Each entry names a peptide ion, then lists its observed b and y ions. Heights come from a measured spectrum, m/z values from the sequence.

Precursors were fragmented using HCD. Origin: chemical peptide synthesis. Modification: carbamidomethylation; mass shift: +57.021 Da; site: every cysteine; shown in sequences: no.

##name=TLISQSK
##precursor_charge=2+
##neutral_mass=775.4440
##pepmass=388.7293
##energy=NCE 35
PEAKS
(147.113,22%) y1
(215.139,38%) b2
(234.145,64%) y2
(362.203,13%) y3
(449.235,100%) y4
(562.320,94%) y5
(675.404,8%) y6

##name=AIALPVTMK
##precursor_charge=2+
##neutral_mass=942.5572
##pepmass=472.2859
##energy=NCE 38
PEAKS
(147.113,45%) y1
(185.128,87%) b2
(256.166,34%) b3
(278.153,21%) y2
(288.165,4%) y5(2+)
(379.201,62%) y3
(478.269,11%) y4
(575.322,100%) y5
(688.406,14%) y6
(759.443,29%) y7

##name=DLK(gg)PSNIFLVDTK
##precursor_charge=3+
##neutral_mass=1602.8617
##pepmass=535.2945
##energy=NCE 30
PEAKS
(147.113,6%) y1
(229.118,9%) b2
(248.160,38%) y2
(288.174,2%) y5(2+)
(361.708,6%) y6(2+)
(363.187,24%) y3
(441.738,1%) b7(2+)
(462.256,41%) y4
(471.256,44%) b3
(567.314,14%) y10(2+)
(575.340,69%) y5
(655.341,8%) b5
(688.383,21%) y11(2+)
(722.408,100%) y6
(769.384,37%) b6
(835.492,8%) y7
(882.468,24%) b7
(949.535,3%) y8
(1029.536,4%) b8
(1036.567,4%) y9
(1133.620,3%) y10

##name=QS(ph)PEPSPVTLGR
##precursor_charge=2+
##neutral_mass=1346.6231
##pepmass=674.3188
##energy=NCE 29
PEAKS
(175.119,5%) y1
(232.140,9%) y2
(296.064,12%) b2
(321.700,4%) y6(2+)
(345.224,6%) y3
(413.743,23%) y8(2+)
(446.272,13%) y4
(522.160,7%) b4
(526.790,10%) y10(2+)
(545.341,2%) y5
(642.393,34%) y6
(729.425,8%) y7
(826.478,100%) y8
(955.521,5%) y9
(1052.573,22%) y10

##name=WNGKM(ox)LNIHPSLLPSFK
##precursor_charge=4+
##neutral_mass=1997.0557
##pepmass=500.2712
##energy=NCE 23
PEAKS
(147.113,8%) y1
(239.637,25%) y4(2+)
(301.130,8%) b2
(444.763,53%) y8(2+)
(478.266,69%) y4
(555.779,14%) b9(2+)
(566.652,58%) y15(3+)
(569.835,3%) y10(2+)
(591.350,8%) y5
(604.666,100%) y16(3+)
(617.991,11%) b16(3+)
(626.856,14%) y11(2+)
(683.398,11%) y12(2+)
(704.364,22%) b12(2+)
(756.916,8%) y13(2+)
(760.906,8%) b13(2+)
(888.519,11%) y8

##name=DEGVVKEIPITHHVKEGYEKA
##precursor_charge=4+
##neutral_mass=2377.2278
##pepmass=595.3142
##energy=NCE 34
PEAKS
(218.150,47%) y2
(245.077,67%) b2
(302.098,48%) b3
(347.193,10%) y3
(379.190,7%) b7(2+)
(399.872,2%) y10(3+)
(401.167,36%) b4
(433.554,2%) y11(3+)
(435.732,1%) b8(2+)
(462.245,3%) y8(2+)
(484.258,3%) b9(2+)
(500.235,16%) b5
(503.600,45%) y13(3+)
(510.256,4%) y4
(530.775,22%) y9(2+)
(567.277,13%) y5
(599.304,19%) y10(2+)
(627.007,9%) y16(3+)
(628.330,7%) b6
(649.828,49%) y11(2+)
(660.030,6%) y17(3+)
(693.053,2%) y18(3+)
(696.320,11%) y6
(706.370,25%) y12(2+)
(712.060,22%) y19(3+)
(728.383,2%) b13(2+)
(754.896,100%) y13(2+)
(757.373,76%) b7
(777.917,2%) b14(2+)
(811.438,8%) y14(2+)
(824.415,17%) y7
(870.457,22%) b8
(875.960,8%) y15(2+)
(923.483,12%) y8
(940.007,5%) y16(2+)
(989.541,3%) y17(2+)
(1060.542,15%) y9
(1197.601,3%) y10
(1298.649,1%) y11

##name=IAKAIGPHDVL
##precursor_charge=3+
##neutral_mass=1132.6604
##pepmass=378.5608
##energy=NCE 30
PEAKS
(132.102,79%) y1
(185.128,26%) b2
(231.170,9%) y2
(313.223,11%) b3
(384.261,22%) b4
(394.742,17%) b8(2+)
(452.256,100%) b9(2+)
(475.277,5%) y9(2+)
(483.256,9%) y4
(497.345,9%) b5
(510.795,4%) y10(2+)
(554.366,7%) b6
(580.309,9%) y5
(637.330,24%) y6
(651.419,6%) b7
(750.414,7%) y7
(821.452,21%) y8
(903.505,6%) b9

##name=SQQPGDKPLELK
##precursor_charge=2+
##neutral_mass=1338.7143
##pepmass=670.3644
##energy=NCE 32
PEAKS
(147.113,14%) y1
(216.098,77%) b2
(260.197,21%) y2
(344.156,26%) b3
(389.239,3%) y3
(450.263,1%) y8(2+)
(498.790,17%) y9(2+)
(562.819,3%) y10(2+)
(599.376,29%) y5
(727.471,16%) y6
(842.498,3%) y7
(899.520,8%) y8
(996.572,100%) y9
(1080.532,6%) b10
(1124.631,4%) y10
(1193.616,1%) b11

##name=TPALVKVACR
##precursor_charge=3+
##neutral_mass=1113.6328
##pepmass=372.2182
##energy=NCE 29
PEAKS
(175.119,20%) y1
(199.108,11%) b2
(253.131,3%) y4(2+)
(270.145,11%) b3
(317.179,31%) y5(2+)
(335.150,15%) y2
(355.234,3%) b7(2+)
(366.713,23%) y6(2+)
(383.229,6%) b4
(406.187,100%) y3
(423.255,27%) y7(2+)
(458.773,66%) y8(2+)
(505.255,97%) y4
(507.300,30%) y9(2+)
(633.350,82%) y5
(732.419,44%) y6
(845.503,12%) y7
(916.540,9%) y8

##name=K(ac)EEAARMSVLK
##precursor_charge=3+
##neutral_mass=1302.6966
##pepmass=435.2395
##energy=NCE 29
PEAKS
(147.113,60%) y1
(260.197,21%) y2
(300.155,20%) b2
(359.265,1%) y3
(364.190,7%) b6(2+)
(367.223,1%) y6(2+)
(402.742,5%) y7(2+)
(429.198,3%) b3
(429.711,6%) b7(2+)
(438.260,21%) y8(2+)
(446.297,3%) y4
(473.227,35%) b8(2+)
(500.235,4%) b4
(502.781,86%) y9(2+)
(522.761,4%) b9(2+)
(567.303,100%) y10(2+)
(577.338,3%) y5
(579.303,2%) b10(2+)
(727.373,5%) b6
(733.439,1%) y6
(804.476,2%) y7
(875.513,2%) y8
(945.446,14%) b8
(1044.514,20%) b9

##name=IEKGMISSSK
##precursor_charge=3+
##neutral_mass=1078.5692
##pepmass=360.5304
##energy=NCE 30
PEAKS
(147.113,23%) y1
(204.608,2%) y4(2+)
(234.145,40%) y2
(243.134,7%) b2
(321.177,35%) y3
(408.209,100%) y4
(419.229,16%) y8(2+)
(428.250,9%) b4
(483.750,4%) y9(2+)
(521.293,32%) y5
(559.291,13%) b5
(652.333,7%) y6
(709.355,57%) y7

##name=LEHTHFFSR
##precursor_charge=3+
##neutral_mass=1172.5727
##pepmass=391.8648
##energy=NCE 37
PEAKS
(175.119,74%) y1
(243.134,5%) b2
(262.151,43%) y2
(309.653,2%) b5(2+)
(347.177,21%) y5(2+)
(380.193,7%) b3
(397.701,3%) y6(2+)
(409.219,78%) y3
(481.241,3%) b4
(556.288,100%) y4
(693.347,61%) y5
(794.394,53%) y6

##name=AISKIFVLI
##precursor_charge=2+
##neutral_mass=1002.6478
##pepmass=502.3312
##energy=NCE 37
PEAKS
(132.102,100%) y1
(185.128,31%) b2
(245.186,54%) y2
(272.160,5%) b3
(400.255,17%) b4
(410.271,2%) y7(2+)
(513.340,41%) b5
(660.408,57%) b6
(759.476,39%) b7
(819.534,5%) y7
(872.560,4%) b8